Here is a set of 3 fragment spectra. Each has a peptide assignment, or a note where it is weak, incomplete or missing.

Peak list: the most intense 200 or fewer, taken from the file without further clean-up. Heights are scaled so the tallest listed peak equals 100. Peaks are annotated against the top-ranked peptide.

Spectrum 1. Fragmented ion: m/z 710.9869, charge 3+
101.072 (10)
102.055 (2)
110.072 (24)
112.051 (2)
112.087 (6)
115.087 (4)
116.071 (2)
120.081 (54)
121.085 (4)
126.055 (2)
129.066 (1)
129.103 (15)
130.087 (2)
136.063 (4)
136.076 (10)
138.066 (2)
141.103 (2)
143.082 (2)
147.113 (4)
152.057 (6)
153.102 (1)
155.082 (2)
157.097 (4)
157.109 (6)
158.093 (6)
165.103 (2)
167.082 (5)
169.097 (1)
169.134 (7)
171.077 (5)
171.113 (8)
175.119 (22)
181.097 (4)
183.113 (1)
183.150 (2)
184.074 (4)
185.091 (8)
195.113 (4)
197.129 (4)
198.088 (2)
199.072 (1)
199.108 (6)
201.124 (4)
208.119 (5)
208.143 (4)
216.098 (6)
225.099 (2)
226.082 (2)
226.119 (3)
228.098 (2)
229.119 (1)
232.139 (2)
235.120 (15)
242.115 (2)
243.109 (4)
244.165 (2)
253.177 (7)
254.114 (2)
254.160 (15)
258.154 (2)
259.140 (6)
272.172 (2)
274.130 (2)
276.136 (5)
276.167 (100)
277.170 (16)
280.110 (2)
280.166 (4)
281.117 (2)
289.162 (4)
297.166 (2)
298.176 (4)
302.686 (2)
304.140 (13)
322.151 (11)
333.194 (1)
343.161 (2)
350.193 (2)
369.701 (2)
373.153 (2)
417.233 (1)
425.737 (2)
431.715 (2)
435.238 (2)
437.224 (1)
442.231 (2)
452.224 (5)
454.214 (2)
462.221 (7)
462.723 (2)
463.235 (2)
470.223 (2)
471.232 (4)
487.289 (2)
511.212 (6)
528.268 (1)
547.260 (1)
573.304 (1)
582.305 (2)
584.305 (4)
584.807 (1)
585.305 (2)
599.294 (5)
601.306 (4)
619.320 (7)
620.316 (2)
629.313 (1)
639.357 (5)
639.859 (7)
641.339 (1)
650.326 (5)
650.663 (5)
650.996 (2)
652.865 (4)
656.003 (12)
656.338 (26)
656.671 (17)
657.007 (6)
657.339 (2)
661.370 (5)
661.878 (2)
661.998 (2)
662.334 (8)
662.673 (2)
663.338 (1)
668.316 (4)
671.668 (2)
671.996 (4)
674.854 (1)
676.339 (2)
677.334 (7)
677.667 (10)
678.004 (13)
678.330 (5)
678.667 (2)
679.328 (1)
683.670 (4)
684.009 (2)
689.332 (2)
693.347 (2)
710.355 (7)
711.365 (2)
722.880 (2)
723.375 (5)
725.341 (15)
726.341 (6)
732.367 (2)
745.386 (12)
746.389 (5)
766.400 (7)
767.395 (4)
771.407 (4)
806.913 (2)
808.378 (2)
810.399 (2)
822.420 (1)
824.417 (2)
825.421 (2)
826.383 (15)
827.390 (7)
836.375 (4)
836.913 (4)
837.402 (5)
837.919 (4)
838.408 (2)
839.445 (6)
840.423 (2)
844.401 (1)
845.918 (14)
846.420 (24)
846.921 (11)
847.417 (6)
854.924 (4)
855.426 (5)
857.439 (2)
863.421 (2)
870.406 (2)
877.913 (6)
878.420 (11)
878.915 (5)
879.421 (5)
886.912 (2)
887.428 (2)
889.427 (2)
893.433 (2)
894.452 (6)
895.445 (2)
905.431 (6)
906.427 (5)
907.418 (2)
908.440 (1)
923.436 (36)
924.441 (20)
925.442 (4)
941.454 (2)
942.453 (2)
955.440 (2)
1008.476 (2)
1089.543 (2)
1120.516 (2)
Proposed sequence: none found

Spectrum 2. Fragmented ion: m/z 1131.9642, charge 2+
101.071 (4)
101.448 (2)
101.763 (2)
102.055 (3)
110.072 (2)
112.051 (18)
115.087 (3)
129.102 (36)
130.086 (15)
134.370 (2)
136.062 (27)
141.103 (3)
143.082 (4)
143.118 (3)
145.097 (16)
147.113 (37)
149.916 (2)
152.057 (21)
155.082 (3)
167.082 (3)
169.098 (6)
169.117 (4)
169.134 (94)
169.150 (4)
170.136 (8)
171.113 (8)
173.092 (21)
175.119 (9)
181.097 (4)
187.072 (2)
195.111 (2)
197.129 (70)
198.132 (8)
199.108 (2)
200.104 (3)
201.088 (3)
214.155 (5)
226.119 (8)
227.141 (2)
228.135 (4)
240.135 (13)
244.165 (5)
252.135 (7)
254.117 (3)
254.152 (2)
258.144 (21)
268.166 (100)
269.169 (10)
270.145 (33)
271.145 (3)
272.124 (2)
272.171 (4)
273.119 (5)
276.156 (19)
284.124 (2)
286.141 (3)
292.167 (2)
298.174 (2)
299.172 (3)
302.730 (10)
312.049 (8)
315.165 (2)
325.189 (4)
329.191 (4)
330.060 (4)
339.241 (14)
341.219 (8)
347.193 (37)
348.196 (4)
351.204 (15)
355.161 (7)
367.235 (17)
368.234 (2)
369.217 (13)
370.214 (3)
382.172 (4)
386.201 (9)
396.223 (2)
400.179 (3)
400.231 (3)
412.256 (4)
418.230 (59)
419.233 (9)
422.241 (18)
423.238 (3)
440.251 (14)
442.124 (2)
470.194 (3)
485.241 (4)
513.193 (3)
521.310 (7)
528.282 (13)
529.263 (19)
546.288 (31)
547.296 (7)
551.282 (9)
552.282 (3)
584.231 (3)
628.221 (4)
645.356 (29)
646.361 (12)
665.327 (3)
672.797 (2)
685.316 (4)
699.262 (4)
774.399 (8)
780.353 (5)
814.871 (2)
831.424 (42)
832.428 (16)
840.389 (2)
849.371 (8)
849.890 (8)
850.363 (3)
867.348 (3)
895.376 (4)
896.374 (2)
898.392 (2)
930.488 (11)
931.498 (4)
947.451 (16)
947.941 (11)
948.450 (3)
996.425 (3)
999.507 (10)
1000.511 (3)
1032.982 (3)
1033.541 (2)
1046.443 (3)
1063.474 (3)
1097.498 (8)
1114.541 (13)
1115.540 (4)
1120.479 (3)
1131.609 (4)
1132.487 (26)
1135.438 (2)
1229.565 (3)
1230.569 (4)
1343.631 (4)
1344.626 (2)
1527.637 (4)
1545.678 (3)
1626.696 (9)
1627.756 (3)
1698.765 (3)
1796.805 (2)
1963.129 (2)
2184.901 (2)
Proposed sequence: no reliable match

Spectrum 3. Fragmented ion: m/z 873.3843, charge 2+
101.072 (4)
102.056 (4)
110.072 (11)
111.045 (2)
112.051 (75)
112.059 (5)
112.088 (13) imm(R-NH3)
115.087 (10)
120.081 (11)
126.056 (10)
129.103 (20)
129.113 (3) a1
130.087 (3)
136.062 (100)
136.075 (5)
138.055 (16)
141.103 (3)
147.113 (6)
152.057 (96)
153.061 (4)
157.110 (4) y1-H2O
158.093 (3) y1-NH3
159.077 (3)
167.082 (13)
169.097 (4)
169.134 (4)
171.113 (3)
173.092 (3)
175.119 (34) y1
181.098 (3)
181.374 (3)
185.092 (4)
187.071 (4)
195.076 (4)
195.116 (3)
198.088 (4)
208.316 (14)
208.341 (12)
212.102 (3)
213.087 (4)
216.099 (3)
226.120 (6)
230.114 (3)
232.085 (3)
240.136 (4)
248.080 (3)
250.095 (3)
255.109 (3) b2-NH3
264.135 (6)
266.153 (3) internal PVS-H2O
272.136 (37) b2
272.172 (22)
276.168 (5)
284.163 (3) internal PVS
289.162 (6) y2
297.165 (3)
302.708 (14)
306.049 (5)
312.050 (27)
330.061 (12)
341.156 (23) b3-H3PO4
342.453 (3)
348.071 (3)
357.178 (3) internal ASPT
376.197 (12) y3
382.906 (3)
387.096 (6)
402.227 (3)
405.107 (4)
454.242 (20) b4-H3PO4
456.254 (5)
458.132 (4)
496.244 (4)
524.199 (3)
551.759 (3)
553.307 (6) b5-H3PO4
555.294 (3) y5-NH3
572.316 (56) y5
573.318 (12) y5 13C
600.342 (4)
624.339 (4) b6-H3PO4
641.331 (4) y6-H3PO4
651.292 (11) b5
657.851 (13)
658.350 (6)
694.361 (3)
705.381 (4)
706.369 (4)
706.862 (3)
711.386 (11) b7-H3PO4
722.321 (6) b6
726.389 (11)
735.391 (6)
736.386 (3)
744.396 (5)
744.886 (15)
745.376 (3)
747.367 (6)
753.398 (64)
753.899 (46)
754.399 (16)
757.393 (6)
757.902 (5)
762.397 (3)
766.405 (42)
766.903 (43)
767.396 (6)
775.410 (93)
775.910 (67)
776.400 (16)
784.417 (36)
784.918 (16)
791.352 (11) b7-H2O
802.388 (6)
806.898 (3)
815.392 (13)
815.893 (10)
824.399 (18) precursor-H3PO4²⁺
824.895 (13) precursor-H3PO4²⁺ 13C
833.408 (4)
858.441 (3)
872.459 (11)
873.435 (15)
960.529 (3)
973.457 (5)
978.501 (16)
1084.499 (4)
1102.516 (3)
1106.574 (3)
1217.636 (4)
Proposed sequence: RDS[+79.9663]IVASPTS[+79.9663]PVSNR
ID confidence: 0.75
Other possibilities: RDS[+79.9663]IVAS[+79.9663]PTSPVSNR (confidence 0.15); RDS[+79.9663]IVASPT[+79.9663]SPVSNR (confidence 0.05)
Same sequence; the site is what is uncertain.

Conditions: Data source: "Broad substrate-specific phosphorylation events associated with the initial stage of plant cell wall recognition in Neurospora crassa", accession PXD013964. Sample from Neurospora crassa. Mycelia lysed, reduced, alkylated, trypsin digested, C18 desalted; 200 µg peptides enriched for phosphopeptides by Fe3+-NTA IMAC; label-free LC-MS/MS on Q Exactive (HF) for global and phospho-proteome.